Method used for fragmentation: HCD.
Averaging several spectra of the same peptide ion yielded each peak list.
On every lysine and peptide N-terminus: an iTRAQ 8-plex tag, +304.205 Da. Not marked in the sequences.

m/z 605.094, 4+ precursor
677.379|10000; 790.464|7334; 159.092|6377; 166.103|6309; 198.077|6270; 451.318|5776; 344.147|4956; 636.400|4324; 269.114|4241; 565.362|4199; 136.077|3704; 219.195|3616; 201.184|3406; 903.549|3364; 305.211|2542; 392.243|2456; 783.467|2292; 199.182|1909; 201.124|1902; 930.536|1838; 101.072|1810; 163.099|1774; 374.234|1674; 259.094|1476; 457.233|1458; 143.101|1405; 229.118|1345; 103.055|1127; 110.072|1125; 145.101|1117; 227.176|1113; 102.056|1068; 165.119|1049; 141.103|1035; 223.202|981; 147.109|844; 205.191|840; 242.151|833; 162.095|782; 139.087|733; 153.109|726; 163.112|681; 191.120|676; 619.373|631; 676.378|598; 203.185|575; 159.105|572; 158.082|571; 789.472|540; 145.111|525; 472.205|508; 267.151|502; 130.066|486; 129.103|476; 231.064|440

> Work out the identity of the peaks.
451.32	y1
565.36	y2
636.40	y3
783.47	y4
930.54	y5
392.24	b1
677.38	b4
790.46	b5
903.55	b6
619.37	y3-NH3
344.15	int. IDD
457.23	int. LIDD
472.21	int. DDIQ
101.07	immonium Q
305.21	cleaved tag

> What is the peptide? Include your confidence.
SVDALLIDDIQFFANK
Match confidence: 99%